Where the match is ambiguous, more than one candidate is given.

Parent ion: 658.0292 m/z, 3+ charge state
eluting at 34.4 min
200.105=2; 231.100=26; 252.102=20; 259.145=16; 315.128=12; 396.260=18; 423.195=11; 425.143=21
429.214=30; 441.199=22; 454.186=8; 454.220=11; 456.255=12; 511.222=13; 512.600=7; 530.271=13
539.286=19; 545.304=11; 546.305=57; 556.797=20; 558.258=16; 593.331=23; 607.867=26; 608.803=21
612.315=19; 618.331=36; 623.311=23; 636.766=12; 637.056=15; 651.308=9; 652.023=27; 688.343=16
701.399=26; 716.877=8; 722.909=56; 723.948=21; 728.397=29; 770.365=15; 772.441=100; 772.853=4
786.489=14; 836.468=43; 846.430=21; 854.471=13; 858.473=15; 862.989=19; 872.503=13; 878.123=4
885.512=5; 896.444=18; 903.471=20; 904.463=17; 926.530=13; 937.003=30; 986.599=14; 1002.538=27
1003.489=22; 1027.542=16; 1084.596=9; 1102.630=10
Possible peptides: {"TGAAQVETLDSLKLTAPTR": "strong"}
Modifications: none
Formula: C84H146N24O30
Calculated monoisotopic mass: 1971.0637 Da
Precursor error: +1.1 ppm
Intensity explained: 31%
Cleavages seen: 7 of 18
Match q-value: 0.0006
Protein match: Cilia- and flagella-associated protein 45 (CFAP45, A8I9E8)
Position in protein: 30-48
Protein's organism: Chlamydomonas reinhardtii
Matched peaks:
200.105=2 "int. GAA"; 231.100=26 "?"; 252.102=20 "?"; 259.145=16 "y2-NH3"; 315.128=12 "?"; 396.260=18 "?"; 423.195=11 "?"; 425.143=21 "?"
429.214=30 "b5"; 441.199=22 "?"; 454.186=8 "?"; 454.220=11 "?"; 456.255=12 "?"; 511.222=13 "?"; 512.600=7 "?"; 530.271=13 "?"
539.286=19 "?"; 545.304=11 "y5"; 546.305=57 "?"; 556.797=20 "?"; 558.258=16 "?"; 593.331=23 "?"; 607.867=26 "y11^2"; 608.803=21 "?"
612.315=19 "?"; 618.331=36 "?"; 623.311=23 "?"; 636.766=12 "?"; 637.056=15 "?"; 651.308=9 "?"; 652.023=27 "precursor-H2O^3"; 688.343=16 "?"
701.399=26 "?"; 716.877=8 "?"; 722.909=56 "y13^2"; 723.948=21 "?"; 728.397=29 "?"; 770.365=15 "?"; 772.441=100 "y14^2"; 772.853=4 "?"
786.489=14 "y7"; 836.468=43 "y15^2"; 846.430=21 "?"; 854.471=13 "?"; 858.473=15 "?"; 862.989=19 "y16-H2O^2"; 872.503=13 "?"; 878.123=4 "?"
885.512=5 "?"; 896.444=18 "?"; 903.471=20 "?"; 904.463=17 "?"; 926.530=13 "?"; 937.003=30 "?"; 986.599=14 "y9"; 1002.538=27 "?"
1003.489=22 "?"; 1027.542=16 "?"; 1084.596=9 "y10-NH3"; 1102.630=10 "?"

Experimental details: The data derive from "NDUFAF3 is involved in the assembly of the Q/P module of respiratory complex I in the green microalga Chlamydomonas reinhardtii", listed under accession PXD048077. Species sampled: Chlamydomonas reinhardtii. The study asks how mitochondrial complex I, including the ferredoxin bridge and carbonic anhydrase domain, is assembled in Chlamydomonas reinhardtii, focusing on the assembly factor NDUFAF3. Mitochondria from a strain with C-terminally 3xFLAG-tagged NDUFAF3 were used for anti-FLAG immunoprecipitations, compared with wild-type mitochondria. Protein G immunoprecipitations with or without TYKY antibodies were also run, and interacting proteins were identified by mass spectrometry. Sample conditions: material: purified mitochondria; extract: immunoprecipitation eluate. The proteins had been digested by trypsin. Instrument used: Q Exactive.